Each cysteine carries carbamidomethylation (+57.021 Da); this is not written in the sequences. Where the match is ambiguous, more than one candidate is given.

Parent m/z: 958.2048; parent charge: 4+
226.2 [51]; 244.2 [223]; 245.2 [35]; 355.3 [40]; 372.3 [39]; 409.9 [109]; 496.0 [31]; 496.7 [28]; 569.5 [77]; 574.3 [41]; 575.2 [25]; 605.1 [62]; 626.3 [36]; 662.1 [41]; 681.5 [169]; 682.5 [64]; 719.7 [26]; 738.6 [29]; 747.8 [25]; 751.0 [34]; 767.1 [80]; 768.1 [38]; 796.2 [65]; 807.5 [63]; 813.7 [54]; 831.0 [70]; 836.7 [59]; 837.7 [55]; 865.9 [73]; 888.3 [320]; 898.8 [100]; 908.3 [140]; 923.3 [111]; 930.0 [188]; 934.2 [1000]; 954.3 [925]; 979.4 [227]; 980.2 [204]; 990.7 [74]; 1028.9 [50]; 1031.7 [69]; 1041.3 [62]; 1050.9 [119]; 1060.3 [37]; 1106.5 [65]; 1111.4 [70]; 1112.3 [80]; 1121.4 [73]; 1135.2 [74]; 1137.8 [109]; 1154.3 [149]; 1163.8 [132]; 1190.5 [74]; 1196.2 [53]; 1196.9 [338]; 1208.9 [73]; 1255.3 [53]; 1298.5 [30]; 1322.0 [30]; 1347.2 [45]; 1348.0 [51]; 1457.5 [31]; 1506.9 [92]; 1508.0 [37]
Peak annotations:
244.2 → y2
372.3 → y3
681.5 → y6
409.9 → y7(2+)
990.7 → y9
496.0 → y9(2+)
1137.8 → y10
569.5 → y10(2+)
1208.9 → y11
605.1 → y11(2+)
1322.0 → y12
796.2 → y15(2+)
888.3 → y17(2+)
226.2 → y2-H2O
355.3 → y3-NH3
979.4 → b19-H3PO4(2+)
1457.5 → b29-H3PO4(2+)
682.5 → y6 13C
Sequence: SPQNSHSHST(ph)PSSSVRPNSPSPTALAFGDHPIVQPK via the M+1 peak, less likely or SPQNSHSHSTPSSSVRPNS(ph)PSPTALAFGDHPIVQPK via the M+1 peak, less likely or S(ph)PQNSHSHSTPSSSVRPNSPSPTALAFGDHPIVQPK via the M+1 peak, less likely or SPQNSHSHS(ph)TPSSSVRPNSPSPTALAFGDHPIVQPK via the M+1 peak, less likely

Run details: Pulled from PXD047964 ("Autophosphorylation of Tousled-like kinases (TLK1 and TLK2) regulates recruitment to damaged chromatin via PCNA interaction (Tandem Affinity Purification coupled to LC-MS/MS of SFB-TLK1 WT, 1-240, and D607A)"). The sample was taken from Homo sapiens. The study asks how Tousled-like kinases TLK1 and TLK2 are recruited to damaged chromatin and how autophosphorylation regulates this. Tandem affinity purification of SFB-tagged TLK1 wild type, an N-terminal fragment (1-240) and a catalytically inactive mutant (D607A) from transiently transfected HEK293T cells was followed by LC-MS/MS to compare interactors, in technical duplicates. Recorded for this sample: strain: HEK293T; material: cells; treatment: tandem affinity purification with SFB-TLK1 bait; extract: streptavidin and S-protein affinity purified complexes. Enzyme used for proteolysis: trypsin. The instrument in this experiment was Orbitrap Fusion Lumos. Fragment tolerance: 0.5 m/z.